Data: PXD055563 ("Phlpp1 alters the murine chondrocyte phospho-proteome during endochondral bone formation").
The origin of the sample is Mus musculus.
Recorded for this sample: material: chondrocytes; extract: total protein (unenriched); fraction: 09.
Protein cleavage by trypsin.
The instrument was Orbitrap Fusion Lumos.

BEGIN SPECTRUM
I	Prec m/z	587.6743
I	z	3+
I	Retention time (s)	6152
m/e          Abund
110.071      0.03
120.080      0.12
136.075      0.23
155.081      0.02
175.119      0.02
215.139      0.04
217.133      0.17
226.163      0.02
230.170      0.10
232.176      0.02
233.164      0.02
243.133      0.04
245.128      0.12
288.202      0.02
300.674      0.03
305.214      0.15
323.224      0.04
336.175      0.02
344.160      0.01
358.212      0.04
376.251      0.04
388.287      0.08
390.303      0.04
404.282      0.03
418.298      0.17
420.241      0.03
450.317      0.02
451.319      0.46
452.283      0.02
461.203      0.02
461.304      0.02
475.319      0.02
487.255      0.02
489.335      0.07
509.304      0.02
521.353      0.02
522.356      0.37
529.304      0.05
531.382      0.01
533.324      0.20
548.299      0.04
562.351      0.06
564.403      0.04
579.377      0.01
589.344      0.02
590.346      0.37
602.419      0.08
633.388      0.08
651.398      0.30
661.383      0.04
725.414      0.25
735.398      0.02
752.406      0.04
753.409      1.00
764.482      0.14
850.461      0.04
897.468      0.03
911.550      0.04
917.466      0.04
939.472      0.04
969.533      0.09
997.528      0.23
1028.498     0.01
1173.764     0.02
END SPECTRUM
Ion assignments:
120.080  imm. F
136.075  imm. Y
215.139  internal LE-CO
217.133  internal PF-CO
226.163  y1²⁺
243.133  internal LE
245.128  internal PF
305.214  intact tag
358.212  internal PFL
390.303  a1
418.298  b1
451.319  y1
487.255  internal PFLE
522.356  y2
533.324  b2
562.351  a3
590.346  b3
633.388  y3-H2O
651.398  y3
725.414  a4
735.398  b4-H2O
753.409  b4
764.482  y4
850.461  b5
911.550  y5
969.533  a6
997.528  b6
Candidate: [TMTpro]-LN[Deamidated]GYPFLEAK[TMTpro]
Chance of being right: 99%
Modifications: a TMTpro tag on the N-terminus, deamidation on N2 and a TMTpro tag on K10 | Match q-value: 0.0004 | Protein: H(+)/Cl(-) exchange transporter 5 (Clcn5, Q9WVD4) | Location: 634-643 | Measured neutral mass: 1760.001 Da